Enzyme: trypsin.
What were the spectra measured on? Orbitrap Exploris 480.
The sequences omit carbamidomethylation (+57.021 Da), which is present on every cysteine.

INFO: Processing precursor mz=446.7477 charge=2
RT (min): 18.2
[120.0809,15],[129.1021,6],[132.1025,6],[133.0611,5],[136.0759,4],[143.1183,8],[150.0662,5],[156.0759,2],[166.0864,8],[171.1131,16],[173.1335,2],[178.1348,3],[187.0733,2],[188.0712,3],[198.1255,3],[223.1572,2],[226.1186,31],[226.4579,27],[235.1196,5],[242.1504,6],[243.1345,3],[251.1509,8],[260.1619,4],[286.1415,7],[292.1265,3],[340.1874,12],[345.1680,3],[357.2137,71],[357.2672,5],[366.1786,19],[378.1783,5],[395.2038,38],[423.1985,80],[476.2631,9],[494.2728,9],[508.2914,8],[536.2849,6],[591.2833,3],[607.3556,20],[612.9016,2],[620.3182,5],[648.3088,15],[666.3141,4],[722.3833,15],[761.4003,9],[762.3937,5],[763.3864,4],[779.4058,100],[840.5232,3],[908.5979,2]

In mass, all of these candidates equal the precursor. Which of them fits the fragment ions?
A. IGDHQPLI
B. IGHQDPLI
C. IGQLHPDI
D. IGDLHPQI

D. Matched fragment ions of the b and y series: 9 for A, 6 for B, 5 for C and 11 for D.

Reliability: very strong, 99%
Assigned peaks: 132.1025 = y1+, 143.1183 = a2+, 171.1131 = b2+, 198.1255 = internal PQ-CO, 223.1572 = internal LH-CO, 226.1186 = internal PQ, 235.1196 = internal HP, 242.1504 = y2-H2O+, 243.1345 = y2-NH3+, 251.1509 = internal LH, 260.1619 = y2+, 286.1415 = b3+, 340.1874 = y3-NH3+, 357.2137 = y3+, 366.1786 = internal DLH, 423.1985 = internal GDLH, 476.2631 = y4-H2O+, 494.2728 = y4+, 508.2914 = a5+, 536.2849 = b5+, 607.3556 = y5+, 722.3833 = y6+, 761.4003 = b7+, 779.4058 = y7+